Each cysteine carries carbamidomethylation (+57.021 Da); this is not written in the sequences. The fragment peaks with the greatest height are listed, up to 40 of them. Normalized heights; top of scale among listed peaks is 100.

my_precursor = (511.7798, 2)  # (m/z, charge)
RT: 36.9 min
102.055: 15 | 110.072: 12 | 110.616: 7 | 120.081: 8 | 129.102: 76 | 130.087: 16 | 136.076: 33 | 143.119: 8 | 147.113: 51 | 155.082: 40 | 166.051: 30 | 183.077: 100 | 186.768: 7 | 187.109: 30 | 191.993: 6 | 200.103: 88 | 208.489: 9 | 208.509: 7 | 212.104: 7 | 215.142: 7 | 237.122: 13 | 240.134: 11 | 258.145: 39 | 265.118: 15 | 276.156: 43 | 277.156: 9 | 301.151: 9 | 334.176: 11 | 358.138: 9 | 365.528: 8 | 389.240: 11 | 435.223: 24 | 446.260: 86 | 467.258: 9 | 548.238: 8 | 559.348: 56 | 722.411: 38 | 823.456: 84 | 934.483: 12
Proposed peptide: AQTYLGIEK
P(correct): 99%
Modified residues: none; Precursor error: +0.6 ppm; Cleavages seen: 7 of 8; Taxon: Homo sapiens; Measured neutral mass: 1021.545 Da; Order not shown by the fragments: A1-Q2
Assigned peaks:
  183.077 b2-NH3
  200.103 b2
  446.260 y4
  823.456 y7
  129.102 y1-H2O
  559.348 y5
  147.113 y1
  276.156 y2
  258.145 y2-H2O
  722.411 y6
  136.076 imm Y
  435.223 int. TYLG
  130.087 y1-NH3
  102.055 imm E
  265.118 int. TY
  237.122 int. TY-CO
  934.483 y8-NH3
  389.240 y3
  334.176 int. YLG
  301.151 b3
  467.258 y8-H2O^2+
  277.156 int. YL

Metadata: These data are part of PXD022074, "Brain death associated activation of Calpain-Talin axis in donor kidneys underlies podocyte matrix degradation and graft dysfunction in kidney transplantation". The sample comes from Homo sapiens. Sample conditions: run type: fraction series; material: kidney cortex biopsy, pooled; fraction: gel slice 03. Protease: trypsin. Instrument used: Q Exactive HF.